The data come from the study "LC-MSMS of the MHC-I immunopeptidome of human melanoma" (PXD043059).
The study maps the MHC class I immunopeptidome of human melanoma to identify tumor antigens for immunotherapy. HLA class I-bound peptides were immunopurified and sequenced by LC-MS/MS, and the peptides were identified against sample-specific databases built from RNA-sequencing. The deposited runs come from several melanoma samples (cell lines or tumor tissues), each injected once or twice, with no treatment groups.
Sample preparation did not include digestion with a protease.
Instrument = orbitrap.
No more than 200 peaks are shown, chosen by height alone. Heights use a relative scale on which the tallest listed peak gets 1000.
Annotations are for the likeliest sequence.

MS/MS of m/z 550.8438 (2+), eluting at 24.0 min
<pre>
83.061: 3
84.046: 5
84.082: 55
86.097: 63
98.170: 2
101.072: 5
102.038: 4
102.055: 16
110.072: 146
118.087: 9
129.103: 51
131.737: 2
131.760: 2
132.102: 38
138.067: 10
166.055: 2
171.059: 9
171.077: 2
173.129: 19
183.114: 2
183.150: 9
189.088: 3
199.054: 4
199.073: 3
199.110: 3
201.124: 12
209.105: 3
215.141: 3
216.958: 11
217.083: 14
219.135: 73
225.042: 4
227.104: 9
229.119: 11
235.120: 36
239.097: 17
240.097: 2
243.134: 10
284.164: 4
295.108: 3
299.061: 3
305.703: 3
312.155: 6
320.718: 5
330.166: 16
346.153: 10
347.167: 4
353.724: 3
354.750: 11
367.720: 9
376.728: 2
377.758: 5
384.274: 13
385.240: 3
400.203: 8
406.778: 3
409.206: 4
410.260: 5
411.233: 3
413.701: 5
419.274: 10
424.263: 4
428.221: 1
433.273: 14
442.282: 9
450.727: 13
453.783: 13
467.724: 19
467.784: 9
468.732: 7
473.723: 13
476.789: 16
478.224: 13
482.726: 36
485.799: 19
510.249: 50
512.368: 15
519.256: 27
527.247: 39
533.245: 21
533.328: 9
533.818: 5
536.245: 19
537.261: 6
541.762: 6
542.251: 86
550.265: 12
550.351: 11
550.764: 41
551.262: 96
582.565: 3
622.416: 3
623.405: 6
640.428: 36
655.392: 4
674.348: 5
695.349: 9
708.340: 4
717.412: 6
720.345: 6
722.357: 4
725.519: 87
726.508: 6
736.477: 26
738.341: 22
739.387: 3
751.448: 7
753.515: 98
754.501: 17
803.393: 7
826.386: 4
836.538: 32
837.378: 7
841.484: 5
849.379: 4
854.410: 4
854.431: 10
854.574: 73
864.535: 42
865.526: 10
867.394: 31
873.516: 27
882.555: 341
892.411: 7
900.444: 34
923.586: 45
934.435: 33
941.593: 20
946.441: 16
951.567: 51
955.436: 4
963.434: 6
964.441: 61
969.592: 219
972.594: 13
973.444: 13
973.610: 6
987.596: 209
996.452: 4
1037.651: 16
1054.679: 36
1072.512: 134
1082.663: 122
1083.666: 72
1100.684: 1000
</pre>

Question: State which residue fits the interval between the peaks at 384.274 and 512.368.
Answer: Peak-to-peak difference 128.094; matches lysine (K), residue mass 128.095.

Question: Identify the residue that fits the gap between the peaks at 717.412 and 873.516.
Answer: Delta = 156.104; match: arginine (R) (residue mass 156.101).

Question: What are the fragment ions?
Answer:
- 132.102: y1
- 219.135: y2
- 717.412: y6
- 873.516: y7
- 972.594: y8
- 384.274: b3
- 512.368: b4
- 640.428: b5
- 320.718: b5(2+)
- 753.515: b6
- 882.555: b7
- 969.592: b8
- 201.124: y2-H2O
- 330.166: y3-H2O
- 622.416: b5-H2O
- 623.405: b5-NH3
- 865.526: b7-NH3
- 433.273: b7-NH3(2+)
- 476.789: b8-NH3(2+)
- 725.519: a6
- 941.593: a8
- 1100.684: p
- 84.046: immonium E-H2O
- 84.082: immonium K-NH3
- 86.097: immonium L/I
- 101.072: immonium Q
- 102.055: immonium E

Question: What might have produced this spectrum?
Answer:
1) KVRKQIESI (0.99)

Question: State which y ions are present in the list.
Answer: y1, y2, y6, y7 and y8.